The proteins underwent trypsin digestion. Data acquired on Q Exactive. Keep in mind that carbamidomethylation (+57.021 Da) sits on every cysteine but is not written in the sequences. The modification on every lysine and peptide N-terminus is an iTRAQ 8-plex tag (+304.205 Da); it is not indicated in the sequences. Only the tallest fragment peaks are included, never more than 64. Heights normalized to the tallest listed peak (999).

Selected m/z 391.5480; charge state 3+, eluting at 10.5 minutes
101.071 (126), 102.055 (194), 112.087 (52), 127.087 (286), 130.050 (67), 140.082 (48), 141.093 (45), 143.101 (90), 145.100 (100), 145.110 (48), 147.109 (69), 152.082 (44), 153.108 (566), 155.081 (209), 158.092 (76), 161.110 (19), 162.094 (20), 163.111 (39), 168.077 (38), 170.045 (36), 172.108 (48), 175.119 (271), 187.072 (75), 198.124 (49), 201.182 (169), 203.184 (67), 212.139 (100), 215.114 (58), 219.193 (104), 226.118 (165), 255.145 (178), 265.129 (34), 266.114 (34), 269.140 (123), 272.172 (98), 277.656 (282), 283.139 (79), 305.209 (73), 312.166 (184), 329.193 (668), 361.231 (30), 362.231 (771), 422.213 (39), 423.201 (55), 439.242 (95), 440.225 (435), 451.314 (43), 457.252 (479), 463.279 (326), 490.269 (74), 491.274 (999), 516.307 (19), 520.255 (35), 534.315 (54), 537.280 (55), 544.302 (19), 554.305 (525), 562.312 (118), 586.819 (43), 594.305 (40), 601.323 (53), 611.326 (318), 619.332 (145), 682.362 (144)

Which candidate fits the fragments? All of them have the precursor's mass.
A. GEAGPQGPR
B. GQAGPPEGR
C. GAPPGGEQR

Answer: A

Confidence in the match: 99%
Annotation:
y(1) +R	175.119
y(2) +P	272.172
y(3) +G	329.193
y(4) +Q	457.252
y(5) +P	554.305
y(5)^2	277.656
y(6) +G	611.326
y(7) +A	682.362
b(1) +G	362.231
b(2) +E	491.274
b(3) +A	562.312
b(4) +G	619.332
y(1)-NH3	158.092
y(2)-NH3	255.145
y(3)-NH3	312.166
y(4)-H2O	439.242
y(4)-NH3	440.225
y(5)-NH3	537.280
y(5)-NH3^2	269.140
y(6)-NH3	594.305
b(3)-H2O	544.302
b(4)-H2O	601.323
a(2)	463.279
a(3)	534.315
parent^2	586.819
GP-CO internal	127.087
GP internal	155.081
PQ-CO internal	198.124
PQ internal	226.118
GPQ internal	283.139
immonium Q	101.071
immonium E	102.055
immonium R-NH3	112.087